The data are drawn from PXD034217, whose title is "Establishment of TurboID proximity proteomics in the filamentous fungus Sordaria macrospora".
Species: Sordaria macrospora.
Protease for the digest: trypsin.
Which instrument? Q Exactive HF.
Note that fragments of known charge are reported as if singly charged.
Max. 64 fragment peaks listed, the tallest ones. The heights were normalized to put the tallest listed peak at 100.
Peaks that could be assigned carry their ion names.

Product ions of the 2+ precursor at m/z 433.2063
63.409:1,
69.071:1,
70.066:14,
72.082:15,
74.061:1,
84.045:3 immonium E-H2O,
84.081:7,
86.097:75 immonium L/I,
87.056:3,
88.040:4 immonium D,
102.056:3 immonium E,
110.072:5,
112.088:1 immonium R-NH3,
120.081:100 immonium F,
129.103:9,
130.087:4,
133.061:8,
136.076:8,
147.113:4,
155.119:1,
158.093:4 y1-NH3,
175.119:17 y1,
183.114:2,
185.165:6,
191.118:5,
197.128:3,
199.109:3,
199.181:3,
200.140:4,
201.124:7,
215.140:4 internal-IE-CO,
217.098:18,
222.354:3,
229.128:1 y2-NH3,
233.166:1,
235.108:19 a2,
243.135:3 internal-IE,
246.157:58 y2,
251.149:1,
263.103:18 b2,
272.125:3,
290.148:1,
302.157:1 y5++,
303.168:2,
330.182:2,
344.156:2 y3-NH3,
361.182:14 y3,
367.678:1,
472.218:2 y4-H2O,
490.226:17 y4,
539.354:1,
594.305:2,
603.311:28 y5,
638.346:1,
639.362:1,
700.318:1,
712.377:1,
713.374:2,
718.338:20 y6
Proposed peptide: FDIEDAR, high
Modifications: none
Molecular formula: C37H56N10O14
Calculated monoisotopic mass: 864.3977 Da
Mass error: +0.3 ppm
Cleavages seen: 6 of 6
Protein: S-adenosyl-L-methionine-dependent methyltransferase (SMACR_09871, A0A8S8Z953)
Protein positions: 86-92
Protein's organism: Sordaria macrospora
Observed mass: 864.398 Da
Order not fixed by the main ion series: none